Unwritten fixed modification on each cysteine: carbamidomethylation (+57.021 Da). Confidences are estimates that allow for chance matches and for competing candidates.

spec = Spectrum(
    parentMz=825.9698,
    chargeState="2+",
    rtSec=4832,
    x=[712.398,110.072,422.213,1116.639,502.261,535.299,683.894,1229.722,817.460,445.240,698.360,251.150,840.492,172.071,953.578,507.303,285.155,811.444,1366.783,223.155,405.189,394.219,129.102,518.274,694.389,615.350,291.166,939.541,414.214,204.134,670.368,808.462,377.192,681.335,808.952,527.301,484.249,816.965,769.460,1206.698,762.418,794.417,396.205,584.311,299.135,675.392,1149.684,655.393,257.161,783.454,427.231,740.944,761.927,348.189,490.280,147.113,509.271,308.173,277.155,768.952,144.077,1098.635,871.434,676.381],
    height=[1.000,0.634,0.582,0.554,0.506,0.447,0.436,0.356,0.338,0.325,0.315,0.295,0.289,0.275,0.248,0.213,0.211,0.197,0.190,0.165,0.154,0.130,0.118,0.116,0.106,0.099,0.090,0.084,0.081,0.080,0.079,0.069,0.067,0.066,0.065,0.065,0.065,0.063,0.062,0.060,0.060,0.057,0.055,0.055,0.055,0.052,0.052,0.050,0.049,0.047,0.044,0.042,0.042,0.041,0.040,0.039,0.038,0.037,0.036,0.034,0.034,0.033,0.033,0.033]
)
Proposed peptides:
1. NGIHLYLKPLGPGSGK 99%
PTMs: none
Elemental formula: C76H123N21O20
Precursor error: -0.2 ppm
Matched intensity: 94%
Measured neutral mass: 1649.925 Da
Stretches of unproven order: none
Peak annotations:
110.072,H immonium
129.102,y1-H2O
144.077,a2
147.113,y1
172.071,b2
204.134,y2
223.155,internal IH-CO
251.150,internal IH
257.161,a3
277.155,internal LY
285.155,b3
291.166,y3
299.135,internal GPGS
308.173,internal GIH
348.189,y4
394.219,a4
405.189,b4-NH3
414.214,internal HLY
422.213,b4
427.231,y5-H2O
445.240,y5
484.249,y6-H2O
502.261,y6
507.303,a5
509.271,internal PLGPGS
518.274,b5-NH3
527.301,internal IHLY
535.299,b5
615.350,y7
670.368,a6
681.335,b6-NH3
683.894,y13++
694.389,y8-H2O
698.360,b6
712.398,y8
768.952,y15++
769.460,y15++ iso1
783.454,a7
794.417,b7-NH3
811.444,b7
816.965,precursor-H2O++
817.460,precursor-NH3++
840.492,y9
939.541,b8
953.578,y10
1098.635,y11-H2O
1116.639,y11
1149.684,b10
1206.698,b11
1229.722,y12
1366.783,y13

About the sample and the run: Sampled organism(s): Mus musculus. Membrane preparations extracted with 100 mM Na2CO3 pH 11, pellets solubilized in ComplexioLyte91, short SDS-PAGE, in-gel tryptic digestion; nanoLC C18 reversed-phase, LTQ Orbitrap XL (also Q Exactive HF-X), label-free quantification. Sample details: genotype: wild type; material: kidney; extract: integral membrane fraction (carbonate-extracted); time: adult. Proteolysis: trypsin.